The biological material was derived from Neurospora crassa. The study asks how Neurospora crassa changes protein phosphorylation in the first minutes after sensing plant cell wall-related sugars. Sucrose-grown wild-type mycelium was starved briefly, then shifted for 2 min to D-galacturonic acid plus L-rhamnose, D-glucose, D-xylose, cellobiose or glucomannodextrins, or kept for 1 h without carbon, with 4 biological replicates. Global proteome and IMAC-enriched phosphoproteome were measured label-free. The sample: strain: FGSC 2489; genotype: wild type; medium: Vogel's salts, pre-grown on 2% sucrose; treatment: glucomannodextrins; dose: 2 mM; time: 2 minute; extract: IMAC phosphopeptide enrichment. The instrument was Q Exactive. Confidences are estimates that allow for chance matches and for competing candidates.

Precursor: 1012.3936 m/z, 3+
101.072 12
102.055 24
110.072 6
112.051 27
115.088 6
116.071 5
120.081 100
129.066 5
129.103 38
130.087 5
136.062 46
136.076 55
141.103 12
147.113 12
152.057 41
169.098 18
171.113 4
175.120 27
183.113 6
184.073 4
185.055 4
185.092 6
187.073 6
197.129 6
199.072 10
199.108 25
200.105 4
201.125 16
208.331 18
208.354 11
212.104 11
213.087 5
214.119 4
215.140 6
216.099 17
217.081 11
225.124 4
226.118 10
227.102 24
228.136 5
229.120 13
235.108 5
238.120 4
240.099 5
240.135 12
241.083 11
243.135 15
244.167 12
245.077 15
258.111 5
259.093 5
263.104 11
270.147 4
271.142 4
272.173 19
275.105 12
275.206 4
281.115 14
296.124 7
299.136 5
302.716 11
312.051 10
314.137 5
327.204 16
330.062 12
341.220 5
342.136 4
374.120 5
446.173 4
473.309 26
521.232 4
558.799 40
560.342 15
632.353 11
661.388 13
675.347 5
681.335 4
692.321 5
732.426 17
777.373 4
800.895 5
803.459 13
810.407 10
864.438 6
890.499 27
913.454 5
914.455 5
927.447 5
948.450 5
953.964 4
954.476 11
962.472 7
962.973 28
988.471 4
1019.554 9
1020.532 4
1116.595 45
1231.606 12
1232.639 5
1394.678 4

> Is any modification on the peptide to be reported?
Yes, the peptide carries phosphorylation on S4 and phosphorylation on S6.

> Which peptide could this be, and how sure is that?
FDNS(+79.97)DS(+79.97)EADEELEYDPESAATSPTKK (confidence 0.98)

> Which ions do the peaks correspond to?
imm(F) 120.081
imm(Y) 136.076
y11 1116.595
y11^2+ 558.799
y1-18 129.103
y9 890.499
y4 473.309
imm(E) 102.055
y7 732.426
PTK internal 327.204
y5 560.342
y8 803.459
y6 661.388
y12 1231.606
y1 147.113
b2 263.104
y15-17^2+ 810.407
y10 1019.554
PES-18 internal 296.124
a2 235.108
PES internal 314.137
y1-17 130.087
DEE internal 374.120
DPE internal 342.136
y13 1394.678
y2 275.206
LEYD internal 521.232
b4-98 446.173

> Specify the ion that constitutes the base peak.
That peak, m/z 120.081, is imm(F): the immonium ion of phenylalanine.

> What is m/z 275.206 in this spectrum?
The ion y2 accounts for m/z 275.206: the last 2 residues (KK), charge 1+.

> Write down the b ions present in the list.
b2.